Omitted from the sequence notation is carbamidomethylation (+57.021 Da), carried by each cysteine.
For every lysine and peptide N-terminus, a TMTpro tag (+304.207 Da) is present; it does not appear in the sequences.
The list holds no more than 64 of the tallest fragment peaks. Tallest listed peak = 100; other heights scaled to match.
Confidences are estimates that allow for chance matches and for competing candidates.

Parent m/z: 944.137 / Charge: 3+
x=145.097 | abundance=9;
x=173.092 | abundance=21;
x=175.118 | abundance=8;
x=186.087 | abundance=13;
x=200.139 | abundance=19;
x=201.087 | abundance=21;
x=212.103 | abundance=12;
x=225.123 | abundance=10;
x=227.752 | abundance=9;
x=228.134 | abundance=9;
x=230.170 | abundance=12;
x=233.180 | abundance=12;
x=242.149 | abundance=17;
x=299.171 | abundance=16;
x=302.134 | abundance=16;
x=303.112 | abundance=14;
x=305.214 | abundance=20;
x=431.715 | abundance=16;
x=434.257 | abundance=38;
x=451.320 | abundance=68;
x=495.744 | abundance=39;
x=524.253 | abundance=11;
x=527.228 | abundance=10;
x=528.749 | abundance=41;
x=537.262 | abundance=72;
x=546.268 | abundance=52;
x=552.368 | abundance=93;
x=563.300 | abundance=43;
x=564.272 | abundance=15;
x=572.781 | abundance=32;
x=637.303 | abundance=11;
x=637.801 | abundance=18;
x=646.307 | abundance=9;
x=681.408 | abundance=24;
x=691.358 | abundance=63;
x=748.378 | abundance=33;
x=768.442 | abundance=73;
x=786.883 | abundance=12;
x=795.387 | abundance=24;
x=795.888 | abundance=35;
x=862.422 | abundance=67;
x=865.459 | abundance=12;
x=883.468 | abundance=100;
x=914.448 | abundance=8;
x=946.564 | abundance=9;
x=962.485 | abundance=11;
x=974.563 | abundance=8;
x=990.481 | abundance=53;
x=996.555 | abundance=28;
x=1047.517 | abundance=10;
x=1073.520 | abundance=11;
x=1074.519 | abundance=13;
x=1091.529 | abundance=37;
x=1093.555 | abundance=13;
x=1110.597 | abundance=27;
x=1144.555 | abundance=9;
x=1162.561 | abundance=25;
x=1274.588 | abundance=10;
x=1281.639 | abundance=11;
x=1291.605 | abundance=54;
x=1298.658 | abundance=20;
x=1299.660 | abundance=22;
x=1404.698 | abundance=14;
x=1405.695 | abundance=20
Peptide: EEQGNQTAELQGMNIDSETK
Conf.: secure
Other contenders: none close
Modifications: only the fixed ones
Chemical formula: C104[13C]14H194N28[15N]4O45S
Monoisotopic mass: 2829.3948 Da
Bonds covered: 18 of 19
Protein match: Pannexin-1 (PANX1, Q96RD7)
Assigned peaks:
451.320,y1 +K
552.368,y2 +T
681.408,y3 +E
768.442,y4 +S
883.468,y5 +D
996.555,y6 +I
1110.597,y7 +N
1298.658,y9 +GM
434.257,b1 +E
563.300,b2 +E
691.358,b3 +Q
748.378,b4 +G
862.422,b5 +N
990.481,b6 +Q
1091.529,b7 +T
1162.561,b8 +A
1291.605,b9 +E
1404.698,b10 +L
865.459,y5-H2O
1281.639,y9-NH3
1073.520,b7-H2O
1144.555,b8-H2O
1274.588,b9-NH3
962.485,a6
145.097,int. TA-CO
173.092,int. TA
186.087,int. QG
200.139,int. NI-CO
201.087,int. AE
228.134,int. NI
242.149,int. LQ
299.171,int. LQG
302.134,int. TAE
303.112,int. GMN
305.214,whole tag
1074.519,b7-H2O isotope
1299.660,y9 isotope
1405.695,b10 isotope

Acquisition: This sample is of Homo sapiens origin. Conditions of this sample: material: cells. The digesting enzyme was trypsin. The experiment used HCD for fragmentation.